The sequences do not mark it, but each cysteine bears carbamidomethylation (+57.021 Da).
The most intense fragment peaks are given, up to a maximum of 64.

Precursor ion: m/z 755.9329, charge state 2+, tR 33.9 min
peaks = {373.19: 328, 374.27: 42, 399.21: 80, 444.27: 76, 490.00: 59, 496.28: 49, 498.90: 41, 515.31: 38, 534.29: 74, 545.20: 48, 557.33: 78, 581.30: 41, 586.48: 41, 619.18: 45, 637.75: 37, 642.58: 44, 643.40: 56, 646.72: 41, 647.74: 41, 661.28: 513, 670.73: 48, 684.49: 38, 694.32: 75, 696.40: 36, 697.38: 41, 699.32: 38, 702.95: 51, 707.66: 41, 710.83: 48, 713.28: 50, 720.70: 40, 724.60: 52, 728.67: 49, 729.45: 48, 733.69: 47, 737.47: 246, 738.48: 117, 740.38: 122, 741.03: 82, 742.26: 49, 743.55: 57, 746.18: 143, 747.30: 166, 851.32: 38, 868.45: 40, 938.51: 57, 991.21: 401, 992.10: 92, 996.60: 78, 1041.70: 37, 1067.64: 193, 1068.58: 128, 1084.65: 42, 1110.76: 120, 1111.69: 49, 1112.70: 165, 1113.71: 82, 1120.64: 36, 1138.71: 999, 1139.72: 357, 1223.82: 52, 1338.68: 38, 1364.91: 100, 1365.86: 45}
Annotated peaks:
| m/z | ion |
|---|---|
| 373.19 | y(3) +PEK |
| 444.27 | y(4) +A |
| 515.31 | y(5) +A |
| 643.40 | y(6) +Q |
| 1084.65 | y(10) |
| 586.48 | y(11)^2+ +S |
| 696.40 | b(6) |
| 868.45 | b(8) +AT |
| 996.60 | b(9) +Q |
| 1067.64 | b(10) +A |
| 1138.71 | b(11) +A |
| 1364.91 | b(13) +PE |
| 1120.64 | b(11)-H2O |
| 1110.76 | a(11) |
| 374.27 | y(3) iso1 |
| 1068.58 | b(10) iso1 |
| 1139.72 | b(11) iso1 |
| 1365.86 | b(13) iso1 |
Shortlist: {"(+26)-ISLSIRATQAAPEK": 0.70}
Precursor neutral mass: 1509.851 Da

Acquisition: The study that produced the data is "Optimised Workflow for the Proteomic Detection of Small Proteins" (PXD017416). Sample organism: Bacillus subtilis subsp. subtilis str. 168. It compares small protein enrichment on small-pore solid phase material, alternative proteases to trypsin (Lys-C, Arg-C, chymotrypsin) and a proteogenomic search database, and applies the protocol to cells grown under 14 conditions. Conditions of this sample: strain: 168 trp+; material: cells (intracellular proteins); extract: Lys-C digest; method: LTQ Orbitrap Elite, CID. The proteins were cleaved with trypsin. The experiment used CID for fragmentation. The fragment scans are low resolution (about ±0.5 m/z).